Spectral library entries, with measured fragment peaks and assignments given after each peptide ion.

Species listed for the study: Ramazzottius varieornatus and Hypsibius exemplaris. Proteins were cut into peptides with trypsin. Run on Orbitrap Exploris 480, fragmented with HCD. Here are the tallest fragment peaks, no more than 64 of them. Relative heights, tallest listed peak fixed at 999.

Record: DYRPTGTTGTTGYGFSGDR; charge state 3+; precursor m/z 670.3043
159.076,90 "internal TG";
175.119,152 "y1";
185.092,119;
224.103,79;
251.102,83 "a2";
434.198,268 "y4";
499.238,80;
512.730,88;
522.234,83 "y10-17^2+";
558.265,89;
567.260,82 "b11-18^2+";
581.268,215 "y5";
587.266,86;
638.288,999 "y6";
773.360,88 "b7-18";
791.377,107 "b7";
801.354,342 "y7";
848.405,77;
858.373,796 "y8";
892.424,188 "b8";
949.442,234 "b9";
959.420,267 "y9";
1032.481,159 "b10-18";
1050.505,99 "b10";
1182.920,100;
1208.574,160 "b12";
1209.554,126
Match confidence: near certain

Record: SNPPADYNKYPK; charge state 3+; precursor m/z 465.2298
145.097,101;
147.113,132 "y1";
155.081,200;
157.061,440;
167.045,139;
169.097,76;
169.133,105;
171.077,205;
173.057,60;
174.088,141 "a2";
175.119,143;
185.056,381 "b2-17";
189.088,258;
202.082,450 "b2";
217.082,316;
226.120,57;
226.156,229 "y2-18";
244.166,663 "y2";
274.103,87;
304.160,73;
325.150,81;
328.690,403;
335.230,101;
353.146,77;
357.200,132;
381.177,173 "internal PPAD";
398.208,216 "y6-17^2+";
403.231,89;
406.210,58 "internal YNK";
406.720,70 "y6^2+";
407.228,152 "y3";
424.217,72;
424.869,87;
425.205,90;
434.217,120;
460.252,999;
461.246,159;
509.752,85;
539.769,69 "y9-17^2+";
544.236,85;
548.277,784 "y9^2+";
559.321,449;
587.798,61 "y10-18^2+";
588.294,85 "y10-17^2+";
596.805,672 "y10^2+";
656.371,317;
658.282,56 "internal PPADYN";
689.330,73 "internal PADYNK";
713.394,990;
713.549,67;
757.390,69;
786.382,171;
810.401,72;
812.432,57 "y6";
828.419,186;
834.380,92;
852.392,124;
927.460,122 "y7";
931.432,149;
949.443,174;
950.458,82;
998.489,178 "y8";
999.506,56;
1095.553,169 "y9"
Match confidence: near certain

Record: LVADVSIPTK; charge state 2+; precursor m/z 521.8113
129.102,46 "y1-18";
130.086,24 "y1-17";
133.716,12;
136.076,19;
141.066,20;
141.102,69;
143.118,42 "internal VA-28";
147.113,88 "y1";
147.622,13;
150.791,15;
159.077,136 "internal AD-28";
169.097,67 "internal VS-18";
170.705,15;
171.112,26 "internal VA";
175.119,17;
185.149,16;
185.165,999 "a2";
187.072,47 "internal AD";
187.108,18 "internal VS";
199.108,27 "internal PT";
213.160,331 "b2";
214.118,18;
218.151,26;
248.160,48 "y2";
284.125,72;
284.197,25 "b3";
286.141,48 "internal VAD";
296.200,13;
327.203,54 "y3-18";
345.214,728 "y3";
345.268,21;
355.162,125;
360.225,48;
369.179,42;
373.172,57 "internal ADVS";
397.208,37;
399.221,35 "b4";
428.252,315;
440.250,22;
458.298,17 "y4";
459.297,26;
468.247,51;
469.256,15;
486.254,18;
541.293,18;
545.333,60 "y5";
567.313,18 "b6-18";
598.816,15;
629.395,19;
644.397,90 "y6";
687.406,100;
758.442,124;
759.433,186 "y7";
829.475,28;
830.263,33;
830.463,653 "y8";
855.496,59;
929.533,69 "y9";
943.511,15
Match confidence: near certain

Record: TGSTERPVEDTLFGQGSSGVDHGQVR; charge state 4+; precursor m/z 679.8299
187.144,89;
205.095,106 "internal FG";
232.037,89;
274.185,76 "y2";
298.668,86 "y5^2+";
459.268,260 "y4";
477.742,175 "y9^2+";
478.236,132;
521.258,237 "y10^2+";
527.753,115 "b10-18^2+";
536.749,116 "b10^2+";
540.758,118 "y11-18^2+";
549.769,480 "y11^2+";
578.266,383 "b11-18^2+";
587.274,327 "b11^2+";
596.325,413 "y5";
605.287,252 "y12-17^2+";
613.800,235 "y12^2+";
624.784,109;
633.304,97 "y13-18^2+";
633.809,141 "y13-18^2+ isotope";
640.312,129 "y24^4+";
642.306,837 "y13^2+";
671.289,105;
707.335,143 "y14-17^2+";
711.360,391 "y6";
715.843,999 "y14^2+";
747.713,109 "y21^3+";
828.415,116 "b8";
867.438,391 "y8";
873.101,120;
914.416,117;
933.473,100;
954.477,328 "y9";
957.442,115;
1041.512,170 "y10";
1072.494,273 "b10";
1098.524,401 "y11";
1099.543,236;
1129.522,110 "b22^2+";
1155.539,214 "b11-18";
1173.554,477 "b11";
1174.542,301;
1258.629,140 "a12";
1284.626,97;
1286.624,411 "b12";
1820.703,96
Match confidence: near certain

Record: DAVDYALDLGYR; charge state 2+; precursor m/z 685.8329
143.118,24 "internal AV-28";
158.093,22 "y1-17";
159.059,12;
159.076,412 "a2";
159.093,17;
169.097,17;
171.113,15 "internal AV";
175.118,83 "y1";
187.071,586 "b2";
187.108,33 "internal VD-28";
213.087,20;
215.103,82 "internal VD";
230.112,14;
235.108,27 "internal YA";
240.136,16;
241.119,53;
251.103,57 "internal DY-28";
258.109,12;
258.144,24 "a3";
259.092,15;
268.129,23 "b3-18";
277.119,14;
279.097,44 "internal DY";
286.139,172 "b3";
300.156,22 "internal ALD";
305.113,48;
314.134,20;
321.159,16 "y2-17";
338.182,33 "y2";
350.134,70 "internal DYA";
378.174,53 "y3-17";
394.122,47;
395.203,105 "y3";
401.166,137 "b4";
404.183,32;
427.174,13;
431.193,17;
447.141,11;
449.206,31 "internal AVDY";
463.217,19 "internal DYAL";
465.161,60;
472.207,18;
477.194,11;
508.287,343 "y4";
519.215,23;
520.238,15;
536.207,32;
564.230,39 "b5";
578.240,12;
590.248,15;
606.292,19 "y5-17";
607.283,11;
623.314,263 "y5";
635.266,28 "b6";
736.398,379 "y6";
807.435,599 "y7";
807.633,22;
970.243,21;
970.499,558 "y8";
1067.519,32 "y9-18";
1085.289,14;
1085.525,999 "y9";
1184.611,121;
1185.599,59
Match confidence: near certain